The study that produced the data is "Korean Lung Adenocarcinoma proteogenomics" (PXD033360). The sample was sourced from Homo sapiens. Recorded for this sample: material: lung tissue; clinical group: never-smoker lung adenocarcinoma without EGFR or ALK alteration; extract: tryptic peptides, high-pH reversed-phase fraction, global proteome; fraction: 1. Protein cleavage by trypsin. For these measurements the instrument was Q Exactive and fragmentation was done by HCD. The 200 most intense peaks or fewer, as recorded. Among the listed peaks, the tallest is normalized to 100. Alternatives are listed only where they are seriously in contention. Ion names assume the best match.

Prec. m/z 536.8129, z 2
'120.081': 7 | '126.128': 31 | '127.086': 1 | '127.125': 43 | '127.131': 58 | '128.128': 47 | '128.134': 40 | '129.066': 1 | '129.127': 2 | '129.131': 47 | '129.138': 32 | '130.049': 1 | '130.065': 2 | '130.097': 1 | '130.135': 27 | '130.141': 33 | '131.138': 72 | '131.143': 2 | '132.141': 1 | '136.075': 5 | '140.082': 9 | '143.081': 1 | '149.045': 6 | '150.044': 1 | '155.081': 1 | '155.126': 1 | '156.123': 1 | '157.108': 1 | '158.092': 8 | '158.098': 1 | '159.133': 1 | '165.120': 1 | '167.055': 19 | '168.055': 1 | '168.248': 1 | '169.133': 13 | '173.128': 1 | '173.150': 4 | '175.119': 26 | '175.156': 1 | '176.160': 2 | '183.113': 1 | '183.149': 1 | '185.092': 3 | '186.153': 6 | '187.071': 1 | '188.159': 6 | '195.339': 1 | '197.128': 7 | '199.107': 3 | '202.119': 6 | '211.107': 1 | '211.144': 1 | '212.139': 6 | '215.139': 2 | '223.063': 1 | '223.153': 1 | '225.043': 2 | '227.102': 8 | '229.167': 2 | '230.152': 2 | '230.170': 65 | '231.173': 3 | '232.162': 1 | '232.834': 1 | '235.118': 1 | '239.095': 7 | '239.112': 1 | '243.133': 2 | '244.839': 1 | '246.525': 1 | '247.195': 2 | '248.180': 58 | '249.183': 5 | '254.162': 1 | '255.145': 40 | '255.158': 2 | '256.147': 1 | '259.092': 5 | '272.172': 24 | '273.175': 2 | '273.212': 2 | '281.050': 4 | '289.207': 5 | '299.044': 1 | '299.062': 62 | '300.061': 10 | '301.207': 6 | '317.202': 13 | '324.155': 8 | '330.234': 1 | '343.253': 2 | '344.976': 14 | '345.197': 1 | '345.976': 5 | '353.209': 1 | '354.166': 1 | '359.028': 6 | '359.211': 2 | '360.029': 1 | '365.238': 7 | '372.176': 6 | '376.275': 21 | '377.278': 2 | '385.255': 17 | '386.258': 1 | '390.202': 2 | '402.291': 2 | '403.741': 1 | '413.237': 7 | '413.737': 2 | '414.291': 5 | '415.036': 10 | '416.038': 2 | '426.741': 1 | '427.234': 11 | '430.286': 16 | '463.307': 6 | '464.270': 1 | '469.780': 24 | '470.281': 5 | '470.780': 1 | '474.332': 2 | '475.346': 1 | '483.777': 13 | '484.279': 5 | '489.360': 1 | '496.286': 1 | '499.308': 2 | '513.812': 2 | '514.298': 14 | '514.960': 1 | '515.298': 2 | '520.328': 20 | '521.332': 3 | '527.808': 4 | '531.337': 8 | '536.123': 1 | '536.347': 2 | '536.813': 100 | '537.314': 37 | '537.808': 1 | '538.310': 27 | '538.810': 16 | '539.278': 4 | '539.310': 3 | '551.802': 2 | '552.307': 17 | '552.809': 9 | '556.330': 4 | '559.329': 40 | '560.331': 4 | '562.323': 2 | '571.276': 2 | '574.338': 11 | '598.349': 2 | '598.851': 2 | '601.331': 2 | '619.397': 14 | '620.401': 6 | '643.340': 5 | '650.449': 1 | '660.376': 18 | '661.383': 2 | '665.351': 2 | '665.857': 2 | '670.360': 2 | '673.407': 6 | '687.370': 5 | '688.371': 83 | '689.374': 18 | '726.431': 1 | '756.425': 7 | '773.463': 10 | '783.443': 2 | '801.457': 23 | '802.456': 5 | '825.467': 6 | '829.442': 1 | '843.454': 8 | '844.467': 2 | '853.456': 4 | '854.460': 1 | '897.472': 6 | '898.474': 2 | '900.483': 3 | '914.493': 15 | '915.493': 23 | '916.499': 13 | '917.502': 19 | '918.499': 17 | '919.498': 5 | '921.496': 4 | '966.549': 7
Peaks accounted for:
- parent++, 536.81
- b4, 688.37
- tag reporter, 131.14
- whole tag, 230.17
- tag reporter, 127.13
- tag reporter, 129.13
- tag reporter, 128.13
- tag reporter, 127.13
- tag reporter, 128.13
- y2-NH3, 255.15
- b3, 559.33
- parent++ M+1, 537.31
- tag reporter, 130.14
- tag reporter, 129.14
- tag reporter, 126.13
- tag reporter, 130.14
- y1, 175.12
- y2, 272.17
- b5, 801.46
- a4, 660.38
- b4 M+1, 689.37
- y3, 385.26
- b2, 430.29
- y4, 514.30
- b1, 317.20
- a5, 773.46
- y1-NH3, 158.09
- a3, 531.34
- y6, 756.43
- int LEE, 372.18
- a1, 289.21
- b5 M+1, 802.46
- y5, 643.34
- parent-H2O++, 527.81
- b3 M+1, 560.33
- whole tag M+1, 231.17
- a2, 402.29
- b4-H2O, 670.36
- tag reporter, 129.13
- y4 M+1, 515.30
- b5-H2O, 783.44
- a4 M+1, 661.38
- y2 M+1, 273.18
- tag reporter, 131.14
- y4-H2O, 496.29
- y2-H2O, 254.16
- tag reporter M+1, 132.14
- y3 M+1, 386.26
- y1-H2O, 157.11
- y2-NH3 M+1, 256.15
- int LEE-H2O, 354.17
Putative peptide: [+229.1629]-SLEEIPR, very strong, 99%
Mods: a TMT 6/10/11-plex tag on the N-terminus
Theoretical neutral mass: 1071.6127 Da
Precursor mass error: -1.4 ppm
Explained intensity: 57%
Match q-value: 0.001
Protein match: Sterol 26-hydroxylase, mitochondrial (CYP27A1, Q02318)
Taxon: Homo sapiens
Residues the ladder does not order: none